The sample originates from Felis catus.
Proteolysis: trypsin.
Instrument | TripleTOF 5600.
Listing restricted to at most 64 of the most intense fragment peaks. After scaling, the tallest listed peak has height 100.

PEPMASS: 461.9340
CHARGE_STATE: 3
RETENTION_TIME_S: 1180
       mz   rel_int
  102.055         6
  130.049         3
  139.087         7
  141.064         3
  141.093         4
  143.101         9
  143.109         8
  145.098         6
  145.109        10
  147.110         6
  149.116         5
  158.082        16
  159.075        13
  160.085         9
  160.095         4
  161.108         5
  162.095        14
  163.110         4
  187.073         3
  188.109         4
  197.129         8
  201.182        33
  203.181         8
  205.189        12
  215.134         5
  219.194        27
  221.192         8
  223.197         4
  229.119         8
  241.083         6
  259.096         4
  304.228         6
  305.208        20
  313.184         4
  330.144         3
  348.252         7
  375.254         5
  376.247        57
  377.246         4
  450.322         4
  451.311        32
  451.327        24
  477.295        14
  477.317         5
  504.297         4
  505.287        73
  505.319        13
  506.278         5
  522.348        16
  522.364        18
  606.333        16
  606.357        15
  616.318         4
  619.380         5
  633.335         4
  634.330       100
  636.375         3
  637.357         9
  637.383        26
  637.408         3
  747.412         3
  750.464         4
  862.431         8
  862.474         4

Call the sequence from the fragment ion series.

Precursor m/z 461.9340, charge 3+, neutral mass 1382.780 Da.

y series, reading in from the C-terminus, initial value water plus a proton (19.018):
y1 451.311: +432.293 = K(+304.21)
y2 522.348: +71.037 = A
y3 637.383: +115.035 = D
y4 750.464: +113.081 = L/I
Difference between MH+ and the last y ion: 633.32 = residues not identified by this step

With a proton (1.007) as the starting point, the b ladder from the N-terminus reads:
b1 376.247: +375.240 = A with the terminal +304.21
b2 505.287: +129.040 = E
b3 634.330: +129.043 = E
b4 747.412: +113.082 = L/I
b5 862.431: +115.019 = D
Last b ion to MH+ minus water: 503.35 = possibly A + K(+304.21) (order not shown)

This spectrum was matched to (itraq8)-AEEIDAK(itraq8), which has a computed mass of 1382.787 Da. These steps cannot tell L from I.

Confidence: 99%
Ions assigned:
y1+ +K(itraq8): 451.311
y2+ +A: 522.348
y3+ +D: 637.383
y4+ +I: 750.464
b1+ +(itraq8)-A: 376.247
b2+ +E: 505.287
b3+ +E: 634.330
b4+ +I: 747.412
b5+ +D: 862.431
y2-NH3+: 505.319
y3-H2O+: 619.380
y5-NH3+: 862.474
b3-H2O+: 616.318
a1+: 348.252
a2+: 477.295
a3+: 606.333
immonium E: 102.055
intact tag: 305.208